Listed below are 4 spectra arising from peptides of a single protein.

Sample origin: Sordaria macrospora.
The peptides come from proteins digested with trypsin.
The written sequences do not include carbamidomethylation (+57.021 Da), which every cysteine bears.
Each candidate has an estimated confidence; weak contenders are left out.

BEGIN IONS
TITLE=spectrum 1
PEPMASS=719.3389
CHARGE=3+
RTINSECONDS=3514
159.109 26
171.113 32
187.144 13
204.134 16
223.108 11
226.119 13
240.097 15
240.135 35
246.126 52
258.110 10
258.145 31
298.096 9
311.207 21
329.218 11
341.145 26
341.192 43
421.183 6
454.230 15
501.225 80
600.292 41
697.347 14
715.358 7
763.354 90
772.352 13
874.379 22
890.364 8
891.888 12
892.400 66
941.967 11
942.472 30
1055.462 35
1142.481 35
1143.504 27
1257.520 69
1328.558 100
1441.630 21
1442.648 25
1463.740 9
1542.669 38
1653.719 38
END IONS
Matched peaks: 204.134 y2 +GK, 341.192 y3 +H, 501.225 y4 +C, 600.292 y5 +V, 763.354 y6 +Y, 892.400 y7 +E, 1055.462 y8 +Y, 1142.481 y9 +S, 1257.520 y10 +D, 1328.558 y11 +A, 1441.630 y12 +L, 171.113 b2 +LG, 258.145 b3 +S, 715.358 b7, 874.379 y7-H2O, 1653.719 y14-NH3, 891.888 y15-NH3++, 240.135 b3-H2O, 697.347 b7-H2O, 240.097 internal-EQ-H2O, 258.110 internal-EQ, 298.096 internal-CH
Proposed sequence: LGSVEQTLADSYEYVCHGK
Chance of being right: 0.99

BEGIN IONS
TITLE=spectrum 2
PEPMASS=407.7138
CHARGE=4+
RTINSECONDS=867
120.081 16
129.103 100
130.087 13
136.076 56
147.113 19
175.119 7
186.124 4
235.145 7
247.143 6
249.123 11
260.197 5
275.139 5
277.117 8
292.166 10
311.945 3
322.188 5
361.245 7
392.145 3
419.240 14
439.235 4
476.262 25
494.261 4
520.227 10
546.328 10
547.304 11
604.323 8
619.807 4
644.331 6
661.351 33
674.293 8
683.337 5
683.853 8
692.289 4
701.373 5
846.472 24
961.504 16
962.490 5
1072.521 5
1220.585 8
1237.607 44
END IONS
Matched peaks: 147.113 y1 +K, 260.197 y2 +I, 361.245 y3 +T, 546.328 y5 +GQ, 661.351 y6 +D, 846.472 y8 +GK, 961.504 y9 +D, 1237.607 y11 +FE, 129.103 y1-H2O, 130.087 y1-NH3, 644.331 y6-NH3, 1072.521 y10-H2O, 1220.585 y11-NH3, 235.145 a2, 186.124 internal-GK, 249.123 internal-FE-CO, 277.117 internal-FE, 292.166 internal-YK, 392.145 internal-FED, 439.235 internal-YKF, 120.081 imm. F, 136.076 imm. Y
Proposed sequence: VYKFEDGKDGQTIK
Chance of being right: 0.99
Probable second peptide in the scan: SM(+15.99)REPGAGPFR, charge 3, m/z 407.53; its peaks: 175.119 y1, 322.188 y2, 419.240 y3, 476.262 y4, 547.304 y5, 604.323 y6, 674.293 b6, 701.373 y7

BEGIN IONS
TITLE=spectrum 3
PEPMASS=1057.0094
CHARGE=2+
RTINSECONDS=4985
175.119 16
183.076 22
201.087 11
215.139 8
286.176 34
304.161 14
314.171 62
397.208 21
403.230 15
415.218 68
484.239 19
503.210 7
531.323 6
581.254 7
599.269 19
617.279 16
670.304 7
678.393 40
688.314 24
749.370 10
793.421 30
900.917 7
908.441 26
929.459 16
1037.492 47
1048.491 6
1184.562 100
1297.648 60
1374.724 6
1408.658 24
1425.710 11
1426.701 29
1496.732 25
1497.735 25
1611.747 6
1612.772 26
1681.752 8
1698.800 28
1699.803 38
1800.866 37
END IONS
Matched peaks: 175.119 y1 +R, 304.161 y2 +E, 403.230 y3 +V, 531.323 y4 +K, 678.393 y5 +F, 793.421 y6 +D, 908.441 y7 +D, 1037.492 y8 +E, 1184.562 y9 +F, 1297.648 y10 +L, 1425.710 y11 +Q, 1496.732 y12 +A, 1611.747 y13 +D, 1698.800 y14 +S, 201.087 b2 +(+42.01)-SA, 314.171 b3 +L, 415.218 b4 +T, 617.279 b6 +SD, 688.314 b7 +A, 929.459 b9 +QL, 1408.658 y11-NH3, 1681.752 y14-NH3, 183.076 b2-H2O, 397.208 b4-H2O, 484.239 b5-H2O, 599.269 b6-H2O, 670.304 b7-H2O, 286.176 a3, 1048.491 precursor-NH3++, 215.139 internal-LT, 1497.735 y12 M+1, 1699.803 y14 M+1
Proposed sequence: (+42.01)-SALTSDAQLFEDDFKVER
Chance of being right: 0.99

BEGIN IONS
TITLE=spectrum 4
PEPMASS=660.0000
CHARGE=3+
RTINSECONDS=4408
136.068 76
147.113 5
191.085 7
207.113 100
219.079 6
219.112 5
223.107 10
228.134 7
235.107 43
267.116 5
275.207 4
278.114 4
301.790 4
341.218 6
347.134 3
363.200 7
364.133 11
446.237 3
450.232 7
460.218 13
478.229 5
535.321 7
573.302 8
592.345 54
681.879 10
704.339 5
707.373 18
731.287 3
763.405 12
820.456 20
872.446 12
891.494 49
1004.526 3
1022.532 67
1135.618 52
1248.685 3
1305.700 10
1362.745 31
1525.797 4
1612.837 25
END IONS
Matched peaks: 147.113 y1 +K, 275.207 y2 +K, 535.321 y4 +PY, 592.345 y5 +G, 707.373 y6 +D, 820.456 y7 +L, 891.494 y8 +A, 1022.532 y9 +M, 1135.618 y10 +L, 1248.685 y11 +L, 1362.745 y13 +GG, 681.879 y13++, 1525.797 y14 +Y, 763.405 y14++, 1612.837 y15 +S, 872.446 y16++ +M, 235.107 b2 +AY, 1004.526 y9-H2O, 207.113 a2, 191.085 internal-MS-CO, 219.079 internal-MS, 228.134 internal-GGL, 278.114 internal-YGG, 341.218 internal-GGLL, 446.237 internal-GPYK
Proposed sequence: AYMSYGGLLMALDGPYKK
Chance of being right: 0.99

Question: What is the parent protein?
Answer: DNA-directed RNA polymerases I, II, and III subunit RPABC3 (SMACR_03803, A0A8S9A3M8).

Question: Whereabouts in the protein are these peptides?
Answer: SALTSDAQLFEDDFKVER (2-19), LGSVEQTLADSYEYVCHGK (85-103), VYKFEDGKDGQTIK (104-117), AYMSYGGLLMALDGPYKK (118-135).

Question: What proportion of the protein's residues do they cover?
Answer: They cover 69 of 152 residues (45%).